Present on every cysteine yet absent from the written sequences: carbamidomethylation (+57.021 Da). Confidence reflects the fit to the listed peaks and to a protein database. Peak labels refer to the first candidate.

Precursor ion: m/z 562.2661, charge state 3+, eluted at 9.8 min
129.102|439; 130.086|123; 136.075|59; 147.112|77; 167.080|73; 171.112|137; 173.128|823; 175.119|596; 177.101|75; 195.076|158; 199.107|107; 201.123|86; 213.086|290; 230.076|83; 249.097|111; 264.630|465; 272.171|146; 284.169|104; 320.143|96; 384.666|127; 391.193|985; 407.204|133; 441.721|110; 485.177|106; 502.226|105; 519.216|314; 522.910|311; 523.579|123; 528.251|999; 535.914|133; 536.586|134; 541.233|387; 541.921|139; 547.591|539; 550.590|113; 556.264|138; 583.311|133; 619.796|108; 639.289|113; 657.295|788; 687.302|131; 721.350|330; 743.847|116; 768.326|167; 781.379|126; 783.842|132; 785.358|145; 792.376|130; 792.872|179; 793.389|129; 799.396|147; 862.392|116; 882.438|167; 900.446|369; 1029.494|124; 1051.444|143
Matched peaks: 171.112 a2, 175.119 y1, 199.107 b2, 264.630 y4++, 320.143 y5-H2O++, 384.666 y6-NH3++, 391.193 y3, 441.721 b8-H2O++, 528.251 y4, 556.264 p-H2O+++, 583.311 b5, 639.289 y5-H2O, 657.295 y5, 687.302 y11++, 743.847 y12++, 768.326 y6-NH3, 781.379 b7-H2O, 785.358 y6, 792.376 y13++, 792.872 y13++ iso1, 799.396 b7, 882.438 b8-H2O, 900.446 b8
Sequence: TPLRDESTQEHSER, probability 0.99
Monoisotopic mass: 1683.7812 Da | Explained intensity: 51% | Cleavages seen: 10 of 13 | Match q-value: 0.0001 | Protein: Nuclear receptor-interacting protein 1 (NRIP1, P48552) | Position in protein: 731-744 | Organism: Homo sapiens | Neutral mass: 1683.776 Da | Order taken from the database: R4-D5, E6-S7, S12-E13

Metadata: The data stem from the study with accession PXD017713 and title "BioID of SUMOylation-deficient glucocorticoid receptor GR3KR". The specimen is from Homo sapiens. Sample conditions: strain: Flp-In 293 T-REx; material: cells; genotype: BirA*-GR3KR SUMOylation-deficient glucocorticoid receptor (K277,293,703R), tetracycline-inducible; treatment: dexamethasone; time: 6 h; extract: Strep-Tactin biotin pull-down. Protease: trypsin. MS2 spectra: HCD, acquired on LTQ Orbitrap Elite.